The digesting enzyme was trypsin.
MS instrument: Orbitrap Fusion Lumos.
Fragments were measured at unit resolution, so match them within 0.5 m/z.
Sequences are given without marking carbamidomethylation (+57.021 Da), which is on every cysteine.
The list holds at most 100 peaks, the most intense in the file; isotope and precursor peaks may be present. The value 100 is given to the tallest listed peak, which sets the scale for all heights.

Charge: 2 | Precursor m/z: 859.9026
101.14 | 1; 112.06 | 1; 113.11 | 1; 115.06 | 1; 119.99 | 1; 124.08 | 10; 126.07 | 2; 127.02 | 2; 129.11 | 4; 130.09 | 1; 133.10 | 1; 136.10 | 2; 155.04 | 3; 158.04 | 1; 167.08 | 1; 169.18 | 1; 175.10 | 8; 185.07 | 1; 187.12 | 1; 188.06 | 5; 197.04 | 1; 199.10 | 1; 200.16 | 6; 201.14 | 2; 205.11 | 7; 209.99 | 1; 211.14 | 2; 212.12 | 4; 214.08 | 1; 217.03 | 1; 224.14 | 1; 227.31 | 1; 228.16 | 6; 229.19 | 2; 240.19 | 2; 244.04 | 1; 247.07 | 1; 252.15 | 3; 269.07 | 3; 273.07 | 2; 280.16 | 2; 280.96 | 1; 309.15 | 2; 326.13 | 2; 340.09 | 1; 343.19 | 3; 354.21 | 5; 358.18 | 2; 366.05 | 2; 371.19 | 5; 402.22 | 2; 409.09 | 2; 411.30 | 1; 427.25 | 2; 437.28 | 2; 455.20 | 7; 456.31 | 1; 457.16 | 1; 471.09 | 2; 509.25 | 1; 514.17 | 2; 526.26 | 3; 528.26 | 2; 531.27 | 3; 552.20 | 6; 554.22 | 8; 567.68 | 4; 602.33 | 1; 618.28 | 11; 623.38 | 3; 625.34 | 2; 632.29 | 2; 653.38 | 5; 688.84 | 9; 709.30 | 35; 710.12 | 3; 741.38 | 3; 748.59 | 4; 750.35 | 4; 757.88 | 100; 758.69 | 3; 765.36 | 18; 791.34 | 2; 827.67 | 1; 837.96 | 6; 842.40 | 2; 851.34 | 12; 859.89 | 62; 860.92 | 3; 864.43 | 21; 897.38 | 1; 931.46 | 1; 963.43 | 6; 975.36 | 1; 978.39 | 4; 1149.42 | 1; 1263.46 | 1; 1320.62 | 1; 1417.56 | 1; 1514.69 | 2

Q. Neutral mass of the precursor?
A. It comes to 1717.791 Da, via (m/z − 1.00728) × 2.

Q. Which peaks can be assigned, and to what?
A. 175.10 -> y1 | 188.06 -> b2-NH3 | 205.11 -> b2 | 354.21 -> y3-NH3 | 514.17 -> y4-NH3 | 531.27 -> y4 | 552.20 -> b7-H2O | 618.28 -> y5 | 623.38 -> y12-H2O++ | 632.29 -> y12++ | 709.30 -> y14++ | 757.88 -> y15++ | 765.36 -> y6 | 864.43 -> y7 | 963.43 -> y8

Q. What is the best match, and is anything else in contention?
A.
* GM(ox)PPGGGGEVVFSCPVR | 0.99

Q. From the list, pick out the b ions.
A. b2.

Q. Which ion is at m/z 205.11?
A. m/z 205.11 is b2: the first 2 residues (GM), charge 1+.